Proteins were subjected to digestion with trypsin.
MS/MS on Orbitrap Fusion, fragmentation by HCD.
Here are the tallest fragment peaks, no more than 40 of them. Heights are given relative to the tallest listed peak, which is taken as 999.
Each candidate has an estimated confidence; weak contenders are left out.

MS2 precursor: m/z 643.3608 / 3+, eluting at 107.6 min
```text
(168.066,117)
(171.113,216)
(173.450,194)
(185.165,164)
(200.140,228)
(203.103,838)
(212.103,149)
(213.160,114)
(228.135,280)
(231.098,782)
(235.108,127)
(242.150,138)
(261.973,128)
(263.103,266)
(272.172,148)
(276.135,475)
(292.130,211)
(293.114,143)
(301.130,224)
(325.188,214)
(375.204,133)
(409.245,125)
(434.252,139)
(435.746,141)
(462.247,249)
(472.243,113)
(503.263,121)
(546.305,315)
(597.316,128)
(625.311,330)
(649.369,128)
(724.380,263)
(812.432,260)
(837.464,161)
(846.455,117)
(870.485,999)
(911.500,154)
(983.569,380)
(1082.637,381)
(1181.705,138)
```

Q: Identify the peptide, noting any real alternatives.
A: TEIGAFQVVLPNIHYVK
Probability: 99%

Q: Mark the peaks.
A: internal-IG = 171.113, internal-VL-28 = 185.165, internal-QV-28 = 200.140, a2 = 203.103, internal-PN = 212.103, internal-VL = 213.160, internal-QV = 228.135, b2 = 231.098, internal-IGA = 242.150, internal-FQ = 276.135, internal-HY = 301.130, internal-LPN = 325.188, internal-FQV = 375.204, y3 = 409.245, y7^2 = 435.746, internal-PNIH = 462.247, b5 = 472.243, y4 = 546.305, internal-PNIHY = 625.311, internal-PNIHYV = 724.380, y7 = 870.485, y8 = 983.569, y9 = 1082.637, y10 = 1181.705

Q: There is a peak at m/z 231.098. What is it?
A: It is b2 at m/z 231.098: the first 2 residues (TE), charge 1+.